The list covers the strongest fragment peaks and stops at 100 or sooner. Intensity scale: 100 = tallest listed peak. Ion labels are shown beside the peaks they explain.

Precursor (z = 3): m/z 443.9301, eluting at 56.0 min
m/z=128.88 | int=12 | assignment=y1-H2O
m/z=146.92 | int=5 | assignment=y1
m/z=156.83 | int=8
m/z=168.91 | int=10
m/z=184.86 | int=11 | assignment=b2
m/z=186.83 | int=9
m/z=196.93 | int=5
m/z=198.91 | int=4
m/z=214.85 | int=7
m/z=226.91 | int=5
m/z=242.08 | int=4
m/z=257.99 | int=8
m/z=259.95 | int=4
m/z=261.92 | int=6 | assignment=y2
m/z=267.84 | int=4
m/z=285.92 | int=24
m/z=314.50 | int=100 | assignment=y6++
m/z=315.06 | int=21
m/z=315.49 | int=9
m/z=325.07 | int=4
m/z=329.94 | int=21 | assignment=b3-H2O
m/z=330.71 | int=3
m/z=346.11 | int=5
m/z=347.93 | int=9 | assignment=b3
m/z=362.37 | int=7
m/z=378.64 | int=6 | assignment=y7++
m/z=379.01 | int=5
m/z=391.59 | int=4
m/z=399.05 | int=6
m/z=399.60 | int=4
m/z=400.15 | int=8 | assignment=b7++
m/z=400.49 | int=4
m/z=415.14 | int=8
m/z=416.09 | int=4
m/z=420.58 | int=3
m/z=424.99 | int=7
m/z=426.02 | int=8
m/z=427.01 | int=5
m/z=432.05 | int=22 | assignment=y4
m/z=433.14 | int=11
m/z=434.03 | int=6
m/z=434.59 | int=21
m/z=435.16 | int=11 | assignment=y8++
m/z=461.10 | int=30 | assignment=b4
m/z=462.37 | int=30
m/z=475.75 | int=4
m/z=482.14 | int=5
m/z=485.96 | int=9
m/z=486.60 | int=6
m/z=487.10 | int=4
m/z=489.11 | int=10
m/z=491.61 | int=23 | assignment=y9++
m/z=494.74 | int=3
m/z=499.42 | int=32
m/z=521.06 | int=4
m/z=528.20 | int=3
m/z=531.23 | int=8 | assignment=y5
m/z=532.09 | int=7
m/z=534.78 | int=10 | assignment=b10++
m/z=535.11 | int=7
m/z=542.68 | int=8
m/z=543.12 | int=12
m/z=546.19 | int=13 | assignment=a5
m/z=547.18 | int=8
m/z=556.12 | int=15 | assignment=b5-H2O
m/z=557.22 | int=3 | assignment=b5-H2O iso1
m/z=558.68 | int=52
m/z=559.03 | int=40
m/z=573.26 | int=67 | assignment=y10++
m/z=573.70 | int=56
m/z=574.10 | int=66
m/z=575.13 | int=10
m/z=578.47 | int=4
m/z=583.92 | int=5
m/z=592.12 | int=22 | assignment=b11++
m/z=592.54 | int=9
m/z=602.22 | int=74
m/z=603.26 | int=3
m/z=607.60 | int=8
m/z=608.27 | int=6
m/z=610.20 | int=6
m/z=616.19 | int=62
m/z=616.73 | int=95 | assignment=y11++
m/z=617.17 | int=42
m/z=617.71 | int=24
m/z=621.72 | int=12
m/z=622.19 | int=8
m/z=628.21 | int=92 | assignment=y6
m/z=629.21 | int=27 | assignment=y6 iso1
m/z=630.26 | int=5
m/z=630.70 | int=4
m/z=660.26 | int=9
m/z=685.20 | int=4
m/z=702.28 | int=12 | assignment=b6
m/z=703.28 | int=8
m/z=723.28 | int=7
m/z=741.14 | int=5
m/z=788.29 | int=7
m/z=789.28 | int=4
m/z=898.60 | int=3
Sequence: PSYLLKPVAVDK
Confidence: secure
Runners-up: none found
Formula: C63H104N14O17
Calculated monoisotopic mass: 1328.7704 Da
Explained intensity: 40%
Cleavages seen: 10 of 11
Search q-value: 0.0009

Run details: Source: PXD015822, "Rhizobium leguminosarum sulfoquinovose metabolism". Origin (species): Rhizobium cf. leguminosarum. Sample conditions: material: whole cell lysate; treatment: sulfoquinovose. Protein cleavage by trypsin. MS instrument: LTQ Orbitrap Elite | fragmentation: CID. Expect fragment mass errors of up to 0.5 m/z.